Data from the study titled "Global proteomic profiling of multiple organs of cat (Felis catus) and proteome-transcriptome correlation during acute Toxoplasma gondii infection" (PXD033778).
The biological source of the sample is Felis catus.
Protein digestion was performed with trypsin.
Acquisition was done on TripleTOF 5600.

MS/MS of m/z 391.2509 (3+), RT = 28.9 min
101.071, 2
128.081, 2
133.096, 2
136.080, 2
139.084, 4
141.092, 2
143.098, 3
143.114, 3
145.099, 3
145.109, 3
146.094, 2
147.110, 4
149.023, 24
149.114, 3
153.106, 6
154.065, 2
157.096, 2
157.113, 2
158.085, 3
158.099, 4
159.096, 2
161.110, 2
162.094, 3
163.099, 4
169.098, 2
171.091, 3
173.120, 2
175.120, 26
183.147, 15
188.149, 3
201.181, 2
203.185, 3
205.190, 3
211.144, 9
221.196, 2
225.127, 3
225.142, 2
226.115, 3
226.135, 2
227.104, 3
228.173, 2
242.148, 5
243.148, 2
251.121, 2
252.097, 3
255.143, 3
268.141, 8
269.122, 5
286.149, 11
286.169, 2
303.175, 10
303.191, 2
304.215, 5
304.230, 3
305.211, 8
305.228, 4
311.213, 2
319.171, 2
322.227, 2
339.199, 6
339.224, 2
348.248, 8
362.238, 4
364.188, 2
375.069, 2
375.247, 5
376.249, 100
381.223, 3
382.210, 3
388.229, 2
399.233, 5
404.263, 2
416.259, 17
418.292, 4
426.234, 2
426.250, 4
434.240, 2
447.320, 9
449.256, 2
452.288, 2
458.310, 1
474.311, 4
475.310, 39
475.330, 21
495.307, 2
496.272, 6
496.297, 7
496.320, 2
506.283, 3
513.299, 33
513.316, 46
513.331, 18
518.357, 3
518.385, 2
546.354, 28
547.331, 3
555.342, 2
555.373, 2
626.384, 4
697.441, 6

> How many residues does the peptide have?
Residues: 8.

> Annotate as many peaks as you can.
y1 +R 175.120, y2 +Q 303.175, y3 +L 416.259, y4 +P 513.316, y6 +AL 697.441, b1 +[+304.2054]-A 376.249, b2 +V 475.310, b3 +A 546.354, y2-NH3 286.149, y3-NH3 399.233, y4-NH3 496.297, a1 348.248, a2 447.320, a3 518.357, LP-CO internal 183.147, LP internal 211.144, LQ internal 242.148, PLQ internal 339.199, LPLQ internal 452.288, Imm-Q 101.071, whole tag 305.211

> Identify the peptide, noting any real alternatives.
#1 [+304.2054]-AVALPLQR | 99%